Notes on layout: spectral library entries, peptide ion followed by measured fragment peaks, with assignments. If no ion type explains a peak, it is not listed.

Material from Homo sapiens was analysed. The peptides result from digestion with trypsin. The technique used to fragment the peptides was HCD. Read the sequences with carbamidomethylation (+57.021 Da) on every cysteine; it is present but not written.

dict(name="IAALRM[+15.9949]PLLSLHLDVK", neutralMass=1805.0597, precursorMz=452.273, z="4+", peak_mz=[110.071, 129.102, 130.086, 147.113, 157.133, 185.128, 246.181, 251.151, 306.177, 361.209, 366.178, 385.224, 406.238, 462.779, 488.264, 541.320, 564.998, 611.352, 769.445, 811.468, 924.552], y=[451, 306, 200, 478, 577, 371, 1000, 118, 134, 111, 165, 127, 148, 135, 133, 267, 455, 459, 194, 719, 450], ion=["Imm-H", "y1-H2O", "y1-NH3", "y1", "a2", "b2", "y2", "internal LH", "y5^2", "y3", "internal HLD", "b7^2", "y7^2", "y8^2", "internal ALRM[+15.9949]", "y14^3", "y15^3", "y5", "b7", "y7", "y8"])
ID confidence: firm, 99%